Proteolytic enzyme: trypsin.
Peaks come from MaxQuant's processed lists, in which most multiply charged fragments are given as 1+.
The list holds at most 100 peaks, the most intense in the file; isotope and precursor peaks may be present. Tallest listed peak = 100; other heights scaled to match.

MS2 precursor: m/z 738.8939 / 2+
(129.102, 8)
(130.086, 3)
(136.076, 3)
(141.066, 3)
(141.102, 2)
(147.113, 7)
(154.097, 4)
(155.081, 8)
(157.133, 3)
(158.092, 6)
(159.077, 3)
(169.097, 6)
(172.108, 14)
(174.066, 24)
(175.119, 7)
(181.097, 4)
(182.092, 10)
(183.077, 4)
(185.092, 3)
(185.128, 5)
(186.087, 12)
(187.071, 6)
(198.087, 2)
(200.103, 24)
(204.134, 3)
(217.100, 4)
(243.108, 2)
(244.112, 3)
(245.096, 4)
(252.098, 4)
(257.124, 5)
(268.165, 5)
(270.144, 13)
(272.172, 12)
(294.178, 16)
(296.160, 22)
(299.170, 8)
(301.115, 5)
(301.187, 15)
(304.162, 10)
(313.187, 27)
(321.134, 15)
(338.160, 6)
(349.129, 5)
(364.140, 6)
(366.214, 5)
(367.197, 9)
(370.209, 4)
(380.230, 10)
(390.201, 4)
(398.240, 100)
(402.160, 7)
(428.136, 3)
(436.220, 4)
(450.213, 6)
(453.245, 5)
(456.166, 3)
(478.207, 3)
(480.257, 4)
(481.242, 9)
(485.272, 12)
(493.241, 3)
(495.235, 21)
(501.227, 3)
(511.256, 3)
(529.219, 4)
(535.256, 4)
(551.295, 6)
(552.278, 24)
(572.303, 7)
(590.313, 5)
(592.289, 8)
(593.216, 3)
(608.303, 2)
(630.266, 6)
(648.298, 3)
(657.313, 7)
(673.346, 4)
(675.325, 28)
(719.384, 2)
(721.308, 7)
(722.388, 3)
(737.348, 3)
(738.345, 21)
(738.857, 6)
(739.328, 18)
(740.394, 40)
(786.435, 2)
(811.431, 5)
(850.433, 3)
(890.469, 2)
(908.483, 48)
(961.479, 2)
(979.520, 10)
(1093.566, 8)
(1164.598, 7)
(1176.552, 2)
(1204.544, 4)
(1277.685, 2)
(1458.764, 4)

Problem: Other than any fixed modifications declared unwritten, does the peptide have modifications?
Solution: No, there is none to report.

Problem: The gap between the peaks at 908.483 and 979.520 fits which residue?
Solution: They sit 71.037 apart, and that matches alanine (A) (residue mass 71.037).

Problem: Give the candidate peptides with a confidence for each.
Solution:
1) QALANAPAPASSPPGK - 99%

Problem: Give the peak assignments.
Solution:
y1-H2O+	129.102
y1-NH3+	130.086
internal AS-H2O	141.066
internal AP-CO	141.102
y1+	147.113
internal PG	155.081
internal AL-CO	157.133
internal AN-CO	158.092
internal AS	159.077
internal AP	169.097
a2+	172.108
b2-H2O+	182.092
b2-NH3+	183.077
internal SP	185.092
internal AL	185.128
internal AN	186.087
b2+	200.103
y2+	204.134
internal ANA	257.124
b3-NH3+	296.160
internal LAN	299.170
y3+	301.187
b3+	313.187
b4-H2O+	366.214
b4-NH3+	367.197
internal ALAN	370.209
y4-H2O+	380.230
y4+	398.240
b5-H2O+	480.257
b5-NH3+	481.242
y5+	485.272
b6-H2O+	551.295
b6-NH3+	552.278
y6+	572.303
b8-H2O+	719.384
y8-H2O+	722.388
y9+	811.431
y10-H2O+	890.469
y10+	908.483
y11+	979.520
y12+	1093.566
y13+	1164.598
y14+	1277.685

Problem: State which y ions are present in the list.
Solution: y1, y2, y3, y4, y5, y6, y9, y10, y11, y12, y13 and y14.